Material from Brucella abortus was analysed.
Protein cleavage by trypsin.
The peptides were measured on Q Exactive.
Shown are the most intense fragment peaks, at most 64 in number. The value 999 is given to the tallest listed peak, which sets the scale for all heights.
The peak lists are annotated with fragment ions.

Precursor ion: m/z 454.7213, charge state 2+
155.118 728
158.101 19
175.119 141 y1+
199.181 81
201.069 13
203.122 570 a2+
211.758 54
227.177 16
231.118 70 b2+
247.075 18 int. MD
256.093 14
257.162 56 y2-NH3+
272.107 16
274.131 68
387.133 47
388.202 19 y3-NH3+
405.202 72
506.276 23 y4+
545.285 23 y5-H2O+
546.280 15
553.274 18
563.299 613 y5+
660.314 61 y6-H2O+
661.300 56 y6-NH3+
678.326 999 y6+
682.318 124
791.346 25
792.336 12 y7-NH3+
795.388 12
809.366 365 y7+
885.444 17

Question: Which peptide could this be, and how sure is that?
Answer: VMDGTMVR
Match probability: 99%

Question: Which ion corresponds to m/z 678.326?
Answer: m/z: 678.326 | Ion: y6+ | Description: the last 6 residues (DGTMVR), charge 1+

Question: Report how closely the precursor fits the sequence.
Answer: The calculated m/z comes out at 454.7201, for an error of +2.7 ppm.

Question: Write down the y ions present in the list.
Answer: y1, y4, y5, y6 and y7.

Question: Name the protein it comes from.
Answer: Glyceraldehyde-3-phosphate dehydrogenase (gap, Q57BF2), residues 302 to 309.